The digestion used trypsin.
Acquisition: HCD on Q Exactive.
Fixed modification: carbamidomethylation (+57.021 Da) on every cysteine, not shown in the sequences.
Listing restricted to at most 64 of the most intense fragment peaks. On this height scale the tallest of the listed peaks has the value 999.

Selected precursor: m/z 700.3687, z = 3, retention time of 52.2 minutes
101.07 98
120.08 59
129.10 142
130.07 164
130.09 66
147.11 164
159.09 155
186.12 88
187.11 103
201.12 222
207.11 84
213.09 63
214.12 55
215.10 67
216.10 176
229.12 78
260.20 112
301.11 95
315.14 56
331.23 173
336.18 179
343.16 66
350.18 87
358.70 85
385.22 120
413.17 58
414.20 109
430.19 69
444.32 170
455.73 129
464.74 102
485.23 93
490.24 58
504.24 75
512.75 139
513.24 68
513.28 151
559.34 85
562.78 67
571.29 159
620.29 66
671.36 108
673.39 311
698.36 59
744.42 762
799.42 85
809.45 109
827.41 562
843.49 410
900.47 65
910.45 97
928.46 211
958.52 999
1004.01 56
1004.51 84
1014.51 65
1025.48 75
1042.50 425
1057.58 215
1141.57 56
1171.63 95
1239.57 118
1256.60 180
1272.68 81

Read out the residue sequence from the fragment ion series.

The neutral mass of the precursor (m/z 700.3687, 3+) is 2098.084 Da.

y series, read from the C-terminus, starting from water plus a proton (19.018):
y1 147.11: +128.09 = K
y2 260.20: +113.09 = L/I
y3 331.23: +71.03 = A
y4 444.32: +113.09 = L/I
y5 559.34: +115.02 = D
y6 673.39: +114.05 = N
y7 744.42: +71.03 = A
y8 843.49: +99.07 = V
y9 958.52: +115.03 = D
y10 1057.58: +99.06 = V
y11 1171.63: +114.05 = N
y12 1272.68: +101.05 = T
From: last y ion; to: whole peptide (MH+); difference: 826.41 = a gap, left open

b-ion ladder, read starting at the N-terminus, from a single proton (1.007):
b2 229.12: +228.11 = perhaps D + L/I, or E + V, or M + P (order unknown)
b3 385.22: +156.10 = R
b4 513.28: +128.06 = Q
b6 827.41: +314.13 = perhaps Q + W (order unknown)
b7 928.46: +101.05 = T
b8 1042.50: +114.04 = N
b9 1141.57: +99.07 = V
b10 1256.60: +115.03 = D

Sequence with mass gaps: [228.11]RQ[314.13]TNVDVANDLALK. Mass does not tell L from I, so L stands for either.

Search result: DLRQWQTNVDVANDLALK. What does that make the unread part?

DL weighs 228.111, for the gap of 228.11.
WQ weighs 314.138, for the gap of 314.13.
The peptide's calculated mass is 2098.081 Da.

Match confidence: secure
Fragment annotation:
- 147.11: y1
- 260.20: y2
- 331.23: y3
- 444.32: y4
- 559.34: y5
- 673.39: y6
- 744.42: y7
- 843.49: y8
- 958.52: y9
- 1057.58: y10
- 1171.63: y11
- 1272.68: y12
- 229.12: b2
- 385.22: b3
- 513.28: b4
- 350.18: b5^2
- 827.41: b6
- 928.46: b7
- 464.74: b7^2
- 1042.50: b8
- 1141.57: b9
- 571.29: b9^2
- 1256.60: b10
- 129.10: y1-H2O
- 130.09: y1-NH3
- 910.45: b7-H2O
- 455.73: b7-H2O^2
- 1025.48: b8-NH3
- 512.75: b8-H2O^2
- 513.24: b8-NH3^2
- 562.78: b9-NH3^2
- 1239.57: b10-NH3
- 620.29: b10-NH3^2
- 201.12: a2
- 799.42: a6
- 900.47: a7
- 1014.51: a8
- 186.12: internal-NV-CO
- 187.11: internal-VD-CO
- 214.12: internal-NV
- 215.10: internal-VD
- 216.10: internal-TN
- 301.11: internal-AND
- 315.14: internal-QW
- 343.16: internal-NDL
- 430.19: internal-TNVD
- 101.07: Q immonium
- 159.09: W immonium